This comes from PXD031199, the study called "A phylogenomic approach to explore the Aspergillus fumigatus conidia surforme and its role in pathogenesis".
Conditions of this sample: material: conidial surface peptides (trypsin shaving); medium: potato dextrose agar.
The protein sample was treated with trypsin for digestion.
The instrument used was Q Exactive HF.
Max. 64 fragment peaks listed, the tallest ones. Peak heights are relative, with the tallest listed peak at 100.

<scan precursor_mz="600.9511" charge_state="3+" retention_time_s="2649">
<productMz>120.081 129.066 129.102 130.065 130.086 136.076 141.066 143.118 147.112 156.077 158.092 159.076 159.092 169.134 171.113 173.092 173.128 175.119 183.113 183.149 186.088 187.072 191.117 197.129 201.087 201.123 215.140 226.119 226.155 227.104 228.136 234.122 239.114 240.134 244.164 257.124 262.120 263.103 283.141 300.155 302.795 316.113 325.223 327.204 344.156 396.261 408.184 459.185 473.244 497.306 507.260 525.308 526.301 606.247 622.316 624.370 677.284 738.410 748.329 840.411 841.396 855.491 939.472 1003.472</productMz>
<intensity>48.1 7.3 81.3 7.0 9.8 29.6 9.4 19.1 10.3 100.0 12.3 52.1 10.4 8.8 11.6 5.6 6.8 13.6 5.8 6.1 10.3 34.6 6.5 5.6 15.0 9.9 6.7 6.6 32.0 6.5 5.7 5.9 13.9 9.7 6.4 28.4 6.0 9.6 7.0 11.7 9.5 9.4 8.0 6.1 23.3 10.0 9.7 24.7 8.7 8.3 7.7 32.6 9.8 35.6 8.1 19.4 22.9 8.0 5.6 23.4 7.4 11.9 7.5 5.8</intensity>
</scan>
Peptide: DAEPKVAEVNAAFDSTH
Match confidence: 99%
Matched intensity: 61%
Bonds covered: 11 of 16
Protein: Hydrophobic surface binding protein A-domain-containing protein (ALT_0314, A0AAN6BRX2)
Position in protein: 154-170
Neutral mass: 1799.831 Da
Termini: one end was not made by the enzyme
Fragment assignments:
y(1) 156.077
a(2) 159.076
imm F 120.081
y(5) 606.247
b(2) 187.072
PK internal 226.155
y(2) 257.124
y(4) 459.185
b(8) 840.411
y(3) 344.156
y(6) 677.284
PKVAEV internal 624.370
VA-CO internal 143.118
AE internal 201.087
y(2)-H2O 239.114
NA-CO internal 158.092
VAE internal 300.155
VA internal 171.113
NA internal 186.088
PKVA internal 396.261
FD internal 263.103
b(3) 316.113
b(6)-H2O 622.316
PKV internal 325.223
b(9) 939.472
y(2) 2+ 129.066
EP internal 227.104
y(7) 748.329
AE-CO internal 173.092